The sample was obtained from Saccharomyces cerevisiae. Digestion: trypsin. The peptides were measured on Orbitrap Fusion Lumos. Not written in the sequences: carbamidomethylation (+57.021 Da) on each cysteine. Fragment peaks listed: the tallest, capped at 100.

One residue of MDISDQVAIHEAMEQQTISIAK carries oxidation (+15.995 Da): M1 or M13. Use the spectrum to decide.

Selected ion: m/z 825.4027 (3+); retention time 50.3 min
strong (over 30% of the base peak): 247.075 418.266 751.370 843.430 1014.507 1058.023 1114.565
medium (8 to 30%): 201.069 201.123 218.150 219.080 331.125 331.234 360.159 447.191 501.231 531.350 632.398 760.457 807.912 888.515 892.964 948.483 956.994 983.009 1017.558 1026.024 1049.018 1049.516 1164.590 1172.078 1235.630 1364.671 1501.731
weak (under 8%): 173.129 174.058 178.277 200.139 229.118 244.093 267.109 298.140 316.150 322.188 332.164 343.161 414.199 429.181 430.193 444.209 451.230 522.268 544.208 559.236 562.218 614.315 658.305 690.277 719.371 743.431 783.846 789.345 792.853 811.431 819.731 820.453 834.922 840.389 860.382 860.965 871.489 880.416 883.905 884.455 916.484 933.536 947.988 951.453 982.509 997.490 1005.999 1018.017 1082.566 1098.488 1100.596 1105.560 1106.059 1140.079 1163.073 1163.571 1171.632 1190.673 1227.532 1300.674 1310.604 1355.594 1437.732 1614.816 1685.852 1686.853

The peptide is MDISDQVAIHEAM[Oxidation]EQQTISIAK; the site is M13. With the modification on M13 there is a fit to b2 at 247.075, y18^2 at 1014.507 and y19^2 at 1058.023; with it on M1 there is not.

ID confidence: near certain, 99%
Matched peaks:
- 200.139: y2-H2O
- 201.123: y2-NH3
- 218.150: y2
- 219.080: a2
- 229.118: int DI
- 244.093: int DQ
- 247.075: b2
- 267.109: int HE
- 298.140: int DIS-H2O
- 316.150: int DIS
- 322.188: int AIH
- 331.125: int SDQ
- 331.234: y3
- 332.164: a3
- 343.161: int DQV
- 360.159: b3
- 414.199: int DQVA
- 418.266: y4
- 429.181: b4-H2O
- 430.193: int SDQV
- 444.209: int ISDQ
- 447.191: b4
- 451.230: int AIHE
- 531.350: y5
- 544.208: b5-H2O
- 562.218: b5
- 632.398: y6
- 690.277: b6
- 719.371: y13-CH4SO^2
- 743.431: y7-NH3
- 751.370: y13^2
- 760.457: y7
- 789.345: b7
- 807.912: y14^2
- 811.431: y15-CH4SO^2
- 819.731: precursor-NH3^3
- 834.922: y15-NH3^2
- 843.430: y15^2
- 860.382: b8
- 860.965: y16-CH4SO^2
- 871.489: y8-NH3
- 884.455: y16-NH3^2
- 888.515: y8
- 892.964: y16^2
- 947.988: y17-H2O^2
- 948.483: y17-NH3^2
- 956.994: y17^2
- 982.509: y18-CH4SO^2
- 983.009: y18-CH4SO^2+i
- 1005.999: y18-NH3^2
- 1014.507: y18^2
- 1017.558: y9
- 1026.024: y19-CH4SO^2
- 1049.018: y19-H2O^2
- 1049.516: y19-NH3^2
- 1058.023: y19^2
- 1082.566: y20-CH4SO^2
- 1100.596: y10-CH4SO
- 1105.560: y20-H2O^2
- 1106.059: y20-NH3^2
- 1114.565: y20^2
- 1140.079: y21-CH4SO^2
- 1163.073: y21-H2O^2
- 1163.571: y21-NH3^2
- 1164.590: y10
- 1171.632: y11-CH4SO
- 1172.078: y21^2
- 1235.630: y11
- 1300.674: y12-CH4SO
- 1310.604: b12
- 1364.671: y12
- 1437.732: y13-CH4SO
- 1501.731: y13
- 1614.816: y14
- 1685.852: y15
- 1686.853: y15+i